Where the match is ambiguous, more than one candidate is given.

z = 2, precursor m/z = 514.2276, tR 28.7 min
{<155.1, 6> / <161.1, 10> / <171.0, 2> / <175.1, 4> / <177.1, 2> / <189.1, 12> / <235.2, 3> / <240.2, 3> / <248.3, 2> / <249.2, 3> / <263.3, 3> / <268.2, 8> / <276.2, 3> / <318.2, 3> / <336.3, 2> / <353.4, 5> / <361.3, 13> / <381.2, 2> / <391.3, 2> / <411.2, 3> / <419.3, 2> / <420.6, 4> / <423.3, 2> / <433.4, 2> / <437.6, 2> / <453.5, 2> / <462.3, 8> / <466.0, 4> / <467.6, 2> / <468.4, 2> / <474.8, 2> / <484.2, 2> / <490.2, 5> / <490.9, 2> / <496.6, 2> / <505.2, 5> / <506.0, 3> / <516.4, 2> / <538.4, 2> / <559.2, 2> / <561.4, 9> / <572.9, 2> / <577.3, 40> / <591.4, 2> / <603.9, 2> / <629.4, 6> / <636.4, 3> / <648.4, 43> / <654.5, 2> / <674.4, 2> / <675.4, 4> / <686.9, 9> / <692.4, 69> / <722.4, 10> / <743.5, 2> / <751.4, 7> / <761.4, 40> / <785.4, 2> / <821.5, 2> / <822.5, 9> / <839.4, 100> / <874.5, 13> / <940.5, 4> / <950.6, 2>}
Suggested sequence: STFDSEWR, probability 0.99
Calculated mass: 1026.4407 Da | Precursor mass error: -0.0 ppm | Matched intensity: 52% | Bond coverage: 7 of 7 | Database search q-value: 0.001 | Residues whose order the peaks leave open: none
Peak assignments: [(839.4, "y6"), (692.4, "y5"), (577.3, "y4"), (361.3, "y2"), (189.1, "b2"), (161.1, "a2"), (490.2, "y3"), (940.5, "y7"), (175.1, "y1"), (675.4, "y5-NH3"), (318.2, "b3-H2O"), (171.0, "b2-H2O"), (821.5, "y6-H2O"), (433.4, "b4-H2O"), (559.2, "y4-H2O"), (336.3, "b3")]

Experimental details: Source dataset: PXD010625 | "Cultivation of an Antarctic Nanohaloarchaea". The sample: run type: fraction series; organism: Candidatus Nanohaloarchaeum antarcticus with Halorubrum lacusprofundi (enrichment co-culture); material: cells (whole cell protein extract); extract: SDS-PAGE gel slice, in-gel trypsin digest; fraction: gel slice 95-175 kDa. Digestion of the proteins employed trypsin. The spectra were recorded on Orbitrap Fusion Lumos. Low-resolution MS/MS; allow 0.5 m/z on fragment masses.